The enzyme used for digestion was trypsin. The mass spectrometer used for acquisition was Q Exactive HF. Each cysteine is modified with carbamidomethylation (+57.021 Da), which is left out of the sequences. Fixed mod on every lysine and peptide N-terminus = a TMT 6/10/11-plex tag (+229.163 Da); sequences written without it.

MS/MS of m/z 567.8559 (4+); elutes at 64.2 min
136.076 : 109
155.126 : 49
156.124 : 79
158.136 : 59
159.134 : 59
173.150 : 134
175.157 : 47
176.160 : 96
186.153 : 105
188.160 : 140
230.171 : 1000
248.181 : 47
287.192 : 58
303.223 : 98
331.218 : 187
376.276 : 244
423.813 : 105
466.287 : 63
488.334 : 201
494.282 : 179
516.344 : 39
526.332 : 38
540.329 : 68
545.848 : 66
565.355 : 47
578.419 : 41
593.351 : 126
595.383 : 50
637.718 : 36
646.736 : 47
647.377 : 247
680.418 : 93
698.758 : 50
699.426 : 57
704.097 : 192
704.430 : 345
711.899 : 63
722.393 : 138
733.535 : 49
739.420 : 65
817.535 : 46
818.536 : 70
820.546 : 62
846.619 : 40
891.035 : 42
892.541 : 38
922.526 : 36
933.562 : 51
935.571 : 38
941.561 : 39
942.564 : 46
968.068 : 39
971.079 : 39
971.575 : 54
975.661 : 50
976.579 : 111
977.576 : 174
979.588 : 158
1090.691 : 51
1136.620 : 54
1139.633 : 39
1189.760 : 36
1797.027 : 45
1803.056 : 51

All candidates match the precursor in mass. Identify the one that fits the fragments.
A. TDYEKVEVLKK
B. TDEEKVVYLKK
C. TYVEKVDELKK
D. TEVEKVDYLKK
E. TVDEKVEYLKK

The answer is C. For the b and y ions, the match counts are 7 for A, 7 for B, 19 for C, 7 for D and 7 for E.

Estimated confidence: 0.99
Annotated peaks: 136.076 Y immonium, 230.171 whole tag, 303.223 a1, 331.218 b1, 376.276 y1, 423.813 y3++, 466.287 a2, 488.334 y4++, 494.282 b2, 516.344 y7+++, 540.329 b5++, 545.848 y5++, 565.355 a3, 593.351 b3, 595.383 y6++, 646.736 y10+++, 647.377 b7++, 711.899 b8++, 722.393 b4, 733.535 y2, 846.619 y3, 975.661 y4, 1090.691 y5, 1189.760 y6